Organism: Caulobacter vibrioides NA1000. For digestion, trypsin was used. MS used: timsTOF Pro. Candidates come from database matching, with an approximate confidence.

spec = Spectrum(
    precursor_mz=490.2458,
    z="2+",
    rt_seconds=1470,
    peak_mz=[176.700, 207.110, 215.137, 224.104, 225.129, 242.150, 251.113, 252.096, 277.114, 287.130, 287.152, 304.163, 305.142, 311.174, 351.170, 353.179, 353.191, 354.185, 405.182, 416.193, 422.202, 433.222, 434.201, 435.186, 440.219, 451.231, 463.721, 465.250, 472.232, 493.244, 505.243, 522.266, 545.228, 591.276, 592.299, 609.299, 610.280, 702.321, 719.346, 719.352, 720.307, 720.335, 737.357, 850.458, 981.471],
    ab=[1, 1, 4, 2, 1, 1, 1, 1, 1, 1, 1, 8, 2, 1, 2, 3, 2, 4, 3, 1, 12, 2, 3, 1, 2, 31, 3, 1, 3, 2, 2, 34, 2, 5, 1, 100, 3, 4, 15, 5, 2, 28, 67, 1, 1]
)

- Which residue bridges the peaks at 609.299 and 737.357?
  Between the peaks lies a gap of 128.058, matching glutamine (Q), for which the residue mass is 128.059.

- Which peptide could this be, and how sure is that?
  ELQSAFER (confident)

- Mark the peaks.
  304.163 = y2, 451.231 = y3, 522.266 = y4, 609.299 = y5, 737.357 = y6, 433.222 = y3-H2O, 434.201 = y3-NH3, 505.243 = y4-NH3, 719.346 = y6-H2O, 720.335 = y6-NH3, 353.179 = b3-H2O, 440.219 = b4-H2O, 215.137 = a2, 242.150 = LQ internal, 435.186 = SAFE internal

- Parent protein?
  Protein GrpE (grpE, B8GXP4), residues 105 to 112.

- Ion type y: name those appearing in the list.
  y2, y3, y4, y5 and y6.

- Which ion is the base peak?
  The m/z 609.299 peak is y5, meaning the last 5 residues (SAFER), charge 1+.